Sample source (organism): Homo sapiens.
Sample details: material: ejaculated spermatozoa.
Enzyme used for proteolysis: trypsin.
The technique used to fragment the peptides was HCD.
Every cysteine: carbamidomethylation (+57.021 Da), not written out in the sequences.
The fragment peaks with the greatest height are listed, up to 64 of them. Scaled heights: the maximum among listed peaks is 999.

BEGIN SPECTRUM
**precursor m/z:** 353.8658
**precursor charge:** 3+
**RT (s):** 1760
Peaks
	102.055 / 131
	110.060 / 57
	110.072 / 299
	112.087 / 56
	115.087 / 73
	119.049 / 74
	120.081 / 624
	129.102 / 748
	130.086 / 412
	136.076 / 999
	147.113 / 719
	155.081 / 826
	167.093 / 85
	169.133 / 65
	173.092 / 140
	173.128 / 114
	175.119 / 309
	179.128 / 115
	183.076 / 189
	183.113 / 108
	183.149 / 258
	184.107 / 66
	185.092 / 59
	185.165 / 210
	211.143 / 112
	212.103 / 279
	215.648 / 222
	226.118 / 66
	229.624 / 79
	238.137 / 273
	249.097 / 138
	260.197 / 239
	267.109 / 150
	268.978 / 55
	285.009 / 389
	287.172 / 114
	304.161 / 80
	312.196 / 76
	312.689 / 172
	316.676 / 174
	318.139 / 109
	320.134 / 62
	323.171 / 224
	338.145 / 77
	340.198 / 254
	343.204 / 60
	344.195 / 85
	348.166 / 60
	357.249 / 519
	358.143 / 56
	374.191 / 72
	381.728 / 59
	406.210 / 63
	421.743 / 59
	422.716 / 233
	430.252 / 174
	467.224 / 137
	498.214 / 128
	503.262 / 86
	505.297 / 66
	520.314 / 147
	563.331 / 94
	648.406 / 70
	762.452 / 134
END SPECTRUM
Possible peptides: {"EAPNKYPLK": "99%"}
Modified residues: none | Explained intensity: 43% | Bonds covered: 7 of 8 | From protein: Fibrous sheath-interacting protein 2 (FSIP2, Q5CZC0) | Species: Homo sapiens | Measured neutral mass: 1058.576 Da | Order not shown by the fragments: E1-A2
Peaks accounted for:
* 136.076 = imm Y
* 129.102 = y1-H2O
* 147.113 = y1
* 357.249 = y3
* 130.086 = y1-NH3
* 340.198 = int PNK
* 260.197 = y2
* 183.076 = b2-H2O
* 430.252 = y7^2+
* 520.314 = y4
* 173.092 = a2
* 762.452 = y6
* 102.055 = a1
* 179.128 = y3^2+
* 287.172 = y7^3+
* 503.262 = int PNKY
* 648.406 = y5
* 406.210 = int NKY
* 381.728 = y6^2+
* 421.743 = y7-NH3^2+